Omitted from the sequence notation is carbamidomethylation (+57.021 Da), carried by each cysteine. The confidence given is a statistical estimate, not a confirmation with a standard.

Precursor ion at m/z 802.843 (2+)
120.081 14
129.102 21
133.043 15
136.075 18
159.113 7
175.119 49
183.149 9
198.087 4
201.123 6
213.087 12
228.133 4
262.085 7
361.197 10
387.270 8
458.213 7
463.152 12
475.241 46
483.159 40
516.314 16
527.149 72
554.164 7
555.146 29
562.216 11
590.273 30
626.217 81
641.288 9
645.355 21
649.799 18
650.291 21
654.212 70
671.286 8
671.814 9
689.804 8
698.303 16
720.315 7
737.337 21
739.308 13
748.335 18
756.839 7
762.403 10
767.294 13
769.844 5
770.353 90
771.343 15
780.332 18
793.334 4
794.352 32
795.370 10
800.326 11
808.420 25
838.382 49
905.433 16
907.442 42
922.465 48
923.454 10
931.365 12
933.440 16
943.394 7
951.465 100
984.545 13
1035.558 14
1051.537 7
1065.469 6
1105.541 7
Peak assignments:
175.12 → y1
361.20 → y2
475.24 → y3
590.27 → y4
737.34 → y5
838.38 → y6
951.47 → y7
262.09 → b2
555.15 → b5
654.21 → b6
767.29 → b7
458.21 → y3-NH3
720.32 → y5-NH3
198.09 → b2-CH4SO
527.15 → a5
626.22 → a6
120.08 → immonium F
Shortlist:
  M(ox)NPGDVITFDNWR plus an aluminium ion in place of three protons (+23.958 Da), site not determined: fairly confident
Neutral mass: 1603.671 Da

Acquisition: The analysed material came from Homo sapiens. Conditions of this sample: material: cell-derived xenograft tumor; extract: HA-agarose immunoprecipitate, tryptic digest. Proteins were proteolysed with trypsin. Instrument and fragmentation method: Q Exactive HF, HCD.